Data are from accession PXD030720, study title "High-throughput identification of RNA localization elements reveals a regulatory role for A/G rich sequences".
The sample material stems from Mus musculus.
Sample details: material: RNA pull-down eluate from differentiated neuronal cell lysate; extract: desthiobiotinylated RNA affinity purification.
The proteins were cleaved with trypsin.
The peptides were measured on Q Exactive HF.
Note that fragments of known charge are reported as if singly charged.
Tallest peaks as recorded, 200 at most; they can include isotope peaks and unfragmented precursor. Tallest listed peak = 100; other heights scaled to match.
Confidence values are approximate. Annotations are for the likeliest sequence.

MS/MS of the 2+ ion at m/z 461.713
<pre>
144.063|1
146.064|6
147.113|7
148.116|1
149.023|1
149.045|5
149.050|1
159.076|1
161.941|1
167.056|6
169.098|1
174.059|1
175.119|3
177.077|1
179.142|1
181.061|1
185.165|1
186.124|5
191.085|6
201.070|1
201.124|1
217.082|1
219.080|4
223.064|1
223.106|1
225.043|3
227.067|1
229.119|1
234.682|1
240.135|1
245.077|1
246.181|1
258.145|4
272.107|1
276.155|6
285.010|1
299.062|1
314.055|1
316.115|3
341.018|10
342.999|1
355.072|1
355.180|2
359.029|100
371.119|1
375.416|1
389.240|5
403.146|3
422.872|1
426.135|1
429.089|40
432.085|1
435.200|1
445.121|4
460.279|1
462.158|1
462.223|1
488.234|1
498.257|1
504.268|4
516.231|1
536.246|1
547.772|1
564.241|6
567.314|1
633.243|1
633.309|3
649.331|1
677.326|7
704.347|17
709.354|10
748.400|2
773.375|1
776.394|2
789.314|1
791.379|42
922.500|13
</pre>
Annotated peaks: 147.113 (y1), 276.155 (y2), 389.240 (y3), 504.268 (y4), 633.309 (y5), 704.347 (y6), 791.379 (y7), 219.080 (b2), 258.145 (y2-H2O), 773.375 (y7-H2O), 201.070 (b2-H2O), 272.107 (b3-H2O), 191.085 (a2), 316.115 (internal AED), 403.146 (internal SAED), 148.116 (y1 M+1)
Interpretation: MSAEDIEK (prob. 99%)
Molecular formula: C37H63N9O16S; Monoisotopic mass: 921.4113 Da; Matched intensity: 30%; Bonds covered: 7 of 7; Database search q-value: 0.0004; Protein match: Malignant T-cell-amplified sequence 1 (Mcts1, Q9DB27); Organism: Mus musculus; Residues whose order the peaks leave open: none